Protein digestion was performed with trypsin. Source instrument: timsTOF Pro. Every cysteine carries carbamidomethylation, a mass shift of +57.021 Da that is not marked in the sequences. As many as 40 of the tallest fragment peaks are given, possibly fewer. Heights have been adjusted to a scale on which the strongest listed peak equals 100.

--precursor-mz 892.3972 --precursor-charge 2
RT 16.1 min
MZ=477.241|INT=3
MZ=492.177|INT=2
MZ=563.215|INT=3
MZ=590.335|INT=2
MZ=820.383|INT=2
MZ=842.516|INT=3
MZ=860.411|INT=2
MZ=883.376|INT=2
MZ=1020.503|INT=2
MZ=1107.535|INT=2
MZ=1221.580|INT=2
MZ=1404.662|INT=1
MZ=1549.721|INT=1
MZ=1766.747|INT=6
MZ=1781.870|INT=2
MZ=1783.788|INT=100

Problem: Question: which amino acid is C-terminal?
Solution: Arginine (R)

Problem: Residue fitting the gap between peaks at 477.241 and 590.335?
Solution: Subtraction gives 113.094, which matches the residue mass of leucine or isoleucine (L/I) (113.084).

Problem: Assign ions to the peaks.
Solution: 477.241 is y5; 590.335 is y6 +L; 820.383 is y8 +DD; 1020.503 is y10 +SL; 1107.535 is y11 +S; 1221.580 is y12 +N; 1549.721 is y15 +EQA; 492.177 is b4; 563.215 is b5 +A; 1783.788 is prec

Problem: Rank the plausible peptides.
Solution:
  SM[+15.9949]EQANSSLDDLGSSAR (near certain)

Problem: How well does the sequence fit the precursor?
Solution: Since the calculated m/z is 892.3918, the error works out to +6.1 ppm.

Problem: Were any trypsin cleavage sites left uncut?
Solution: Missed sites: 0.

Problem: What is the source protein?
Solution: Uncharacterized protein (L914_15665, W2MQZ2), residues 99 to 115; number of other genes with the same peptide: 1.

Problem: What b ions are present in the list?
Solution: b4 and b5.